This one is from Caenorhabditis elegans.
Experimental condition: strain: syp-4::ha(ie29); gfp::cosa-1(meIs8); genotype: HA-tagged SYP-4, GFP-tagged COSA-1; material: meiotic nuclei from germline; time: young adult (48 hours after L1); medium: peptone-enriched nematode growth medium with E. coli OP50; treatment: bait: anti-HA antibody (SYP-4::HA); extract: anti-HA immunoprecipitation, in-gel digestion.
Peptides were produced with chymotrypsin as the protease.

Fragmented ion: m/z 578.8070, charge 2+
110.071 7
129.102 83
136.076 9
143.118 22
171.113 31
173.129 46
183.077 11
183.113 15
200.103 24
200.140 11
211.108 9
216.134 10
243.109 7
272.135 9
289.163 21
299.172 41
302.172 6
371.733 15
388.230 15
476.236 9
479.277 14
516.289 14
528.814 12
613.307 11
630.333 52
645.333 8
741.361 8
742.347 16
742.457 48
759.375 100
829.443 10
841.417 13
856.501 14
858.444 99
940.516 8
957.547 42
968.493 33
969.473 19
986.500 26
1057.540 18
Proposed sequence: VAQVENQVRN [99%]
Modified residues: none
Calculated mass: 1155.5996 Da
Cleavages seen: 8 of 9
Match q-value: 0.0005
Termini: one end was not made by the enzyme
Order taken from the database: R9-N10
Fragment ions: 289.16 is y2 +RN; 388.23 is y3 +V; 516.29 is y4 +Q; 630.33 is y5 +N; 759.38 is y6 +E; 858.44 is y7 +V; 986.50 is y8 +Q; 1057.54 is y9 +A; 171.11 is b2 +VA; 299.17 is b3 +Q; 272.14 is y2-NH3; 613.31 is y5-NH3; 741.36 is y6-H2O; 742.35 is y6-NH3; 841.42 is y7-NH3; 968.49 is y8-H2O; 969.47 is y8-NH3; 143.12 is a2; 200.10 is int(AQ); 243.11 is int(NQ)